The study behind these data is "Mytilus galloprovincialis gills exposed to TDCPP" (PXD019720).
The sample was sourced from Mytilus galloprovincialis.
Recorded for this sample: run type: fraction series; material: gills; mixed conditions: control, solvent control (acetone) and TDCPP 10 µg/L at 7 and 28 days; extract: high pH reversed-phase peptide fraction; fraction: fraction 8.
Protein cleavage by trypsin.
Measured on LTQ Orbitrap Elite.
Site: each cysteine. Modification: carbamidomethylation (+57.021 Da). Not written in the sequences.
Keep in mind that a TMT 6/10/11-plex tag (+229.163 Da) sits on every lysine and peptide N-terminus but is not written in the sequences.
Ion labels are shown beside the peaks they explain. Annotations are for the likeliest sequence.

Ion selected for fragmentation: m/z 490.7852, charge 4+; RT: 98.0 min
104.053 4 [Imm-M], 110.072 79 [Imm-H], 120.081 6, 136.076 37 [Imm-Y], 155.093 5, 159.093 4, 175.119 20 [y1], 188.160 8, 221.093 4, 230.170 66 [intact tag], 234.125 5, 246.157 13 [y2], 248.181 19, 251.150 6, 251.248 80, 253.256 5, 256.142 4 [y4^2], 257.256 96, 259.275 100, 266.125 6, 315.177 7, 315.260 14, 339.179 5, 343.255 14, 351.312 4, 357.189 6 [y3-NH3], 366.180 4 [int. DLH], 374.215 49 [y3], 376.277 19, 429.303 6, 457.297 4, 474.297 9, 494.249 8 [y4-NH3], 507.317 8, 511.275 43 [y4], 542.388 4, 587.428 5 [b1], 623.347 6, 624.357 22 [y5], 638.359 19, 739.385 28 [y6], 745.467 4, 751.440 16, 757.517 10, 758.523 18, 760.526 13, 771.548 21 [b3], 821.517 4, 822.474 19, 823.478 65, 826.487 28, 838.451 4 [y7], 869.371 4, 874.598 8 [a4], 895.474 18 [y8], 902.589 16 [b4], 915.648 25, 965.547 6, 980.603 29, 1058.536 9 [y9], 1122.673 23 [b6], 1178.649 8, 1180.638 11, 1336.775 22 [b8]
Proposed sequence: KLAMYGVDLHQAR
Chance of being right: 99%
Alternatives: none in contention
Modified residues: only the fixed ones
Error: -0.7 ppm
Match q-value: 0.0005
Residues the ladder does not order: L2-A3